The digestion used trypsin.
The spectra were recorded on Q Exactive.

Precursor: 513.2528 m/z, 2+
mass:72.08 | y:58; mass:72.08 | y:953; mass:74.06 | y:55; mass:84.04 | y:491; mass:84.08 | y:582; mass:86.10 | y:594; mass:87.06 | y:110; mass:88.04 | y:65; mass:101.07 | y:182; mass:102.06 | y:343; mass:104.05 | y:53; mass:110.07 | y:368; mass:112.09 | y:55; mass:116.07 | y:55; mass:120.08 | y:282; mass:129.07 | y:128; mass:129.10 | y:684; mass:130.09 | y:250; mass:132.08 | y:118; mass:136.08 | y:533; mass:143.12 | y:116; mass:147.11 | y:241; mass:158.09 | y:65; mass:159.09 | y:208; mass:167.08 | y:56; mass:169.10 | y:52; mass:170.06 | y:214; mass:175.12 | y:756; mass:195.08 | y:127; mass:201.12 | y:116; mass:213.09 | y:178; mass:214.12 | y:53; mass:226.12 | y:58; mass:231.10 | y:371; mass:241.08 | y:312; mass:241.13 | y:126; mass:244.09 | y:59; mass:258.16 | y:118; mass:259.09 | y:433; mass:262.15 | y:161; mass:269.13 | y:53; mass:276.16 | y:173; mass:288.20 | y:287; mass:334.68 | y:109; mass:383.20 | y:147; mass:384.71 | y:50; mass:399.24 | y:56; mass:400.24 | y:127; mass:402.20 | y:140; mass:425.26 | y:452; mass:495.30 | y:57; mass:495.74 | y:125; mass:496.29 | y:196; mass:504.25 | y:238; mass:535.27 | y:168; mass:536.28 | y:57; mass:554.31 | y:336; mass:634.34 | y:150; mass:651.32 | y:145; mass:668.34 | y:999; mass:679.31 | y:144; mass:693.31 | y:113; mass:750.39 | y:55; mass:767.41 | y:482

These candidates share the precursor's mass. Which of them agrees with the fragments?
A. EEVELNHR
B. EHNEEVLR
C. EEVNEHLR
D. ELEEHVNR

EEVNEHLR (C).

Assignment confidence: secure
Fragment assignments: 175.12 [y(1)], 288.20 [y(2)], 425.26 [y(3)], 554.31 [y(4)], 668.34 [y(5)], 334.68 [y(5)^2+], 767.41 [y(6)], 259.09 [b(2)], 158.09 [y(1)-NH3], 651.32 [y(5)-NH3], 750.39 [y(6)-NH3], 241.08 [b(2)-H2O], 102.06 [a(1)], 231.10 [a(2)], 504.25 [parent-H2O^2+], 214.12 [internal VN], 244.09 [internal NE], 72.08 [imm. V], 84.04 [imm. E-H2O], 86.10 [imm. L/I], 87.06 [imm. N], 110.07 [imm. H], 112.09 [imm. R-NH3]